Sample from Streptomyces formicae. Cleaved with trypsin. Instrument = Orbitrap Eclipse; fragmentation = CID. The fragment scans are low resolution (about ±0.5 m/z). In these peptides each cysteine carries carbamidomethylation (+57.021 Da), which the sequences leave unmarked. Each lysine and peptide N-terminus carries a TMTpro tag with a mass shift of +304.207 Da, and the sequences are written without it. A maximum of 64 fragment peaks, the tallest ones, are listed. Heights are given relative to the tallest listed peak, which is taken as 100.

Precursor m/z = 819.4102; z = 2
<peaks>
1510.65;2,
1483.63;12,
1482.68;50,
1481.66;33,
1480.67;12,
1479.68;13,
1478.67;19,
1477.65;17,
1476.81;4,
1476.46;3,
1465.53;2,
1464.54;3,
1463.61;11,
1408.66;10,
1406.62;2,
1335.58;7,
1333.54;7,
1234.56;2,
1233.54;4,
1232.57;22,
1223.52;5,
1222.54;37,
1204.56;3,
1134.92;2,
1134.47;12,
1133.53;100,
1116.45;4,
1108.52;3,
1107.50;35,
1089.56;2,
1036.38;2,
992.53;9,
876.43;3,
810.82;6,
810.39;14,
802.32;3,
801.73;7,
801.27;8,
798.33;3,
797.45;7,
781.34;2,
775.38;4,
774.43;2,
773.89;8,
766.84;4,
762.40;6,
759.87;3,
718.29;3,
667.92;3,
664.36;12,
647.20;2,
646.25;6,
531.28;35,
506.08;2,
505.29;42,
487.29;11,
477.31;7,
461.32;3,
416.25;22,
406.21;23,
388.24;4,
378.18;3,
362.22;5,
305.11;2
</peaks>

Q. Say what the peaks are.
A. [(416.25, "y3"), (531.28, "y4"), (646.25, "y5"), (775.38, "y6"), (388.24, "y6++"), (876.43, "y7"), (1036.38, "y8"), (1133.53, "y9"), (1232.57, "y10"), (406.21, "b1"), (505.29, "b2"), (762.40, "b4"), (992.53, "b6"), (1107.50, "b7"), (1222.54, "b8"), (1335.58, "b9"), (1463.61, "b10"), (1116.45, "y9-NH3"), (487.29, "b2-H2O"), (1089.56, "b7-H2O"), (1204.56, "b8-H2O"), (378.18, "a1"), (477.31, "a2"), (810.39, "precursor-H2O++"), (647.20, "y5 isotope"), (1108.52, "b7 isotope"), (1134.47, "y9 isotope"), (1223.52, "b8 isotope"), (1233.54, "y10 isotope"), (1464.54, "b10 isotope")]

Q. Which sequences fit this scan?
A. TVPCTEDDLQR [99%]

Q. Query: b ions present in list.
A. b1, b2, b4, b6, b7, b8, b9 and b10.

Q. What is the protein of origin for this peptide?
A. Secreted protein (KY5_7565, A0A291QM91), residues 361 to 371.

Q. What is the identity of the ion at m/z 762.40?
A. The annotation at m/z 762.40 is b4, which stands for the first 4 residues (TVPC), charge 1+.

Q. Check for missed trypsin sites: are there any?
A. Zero.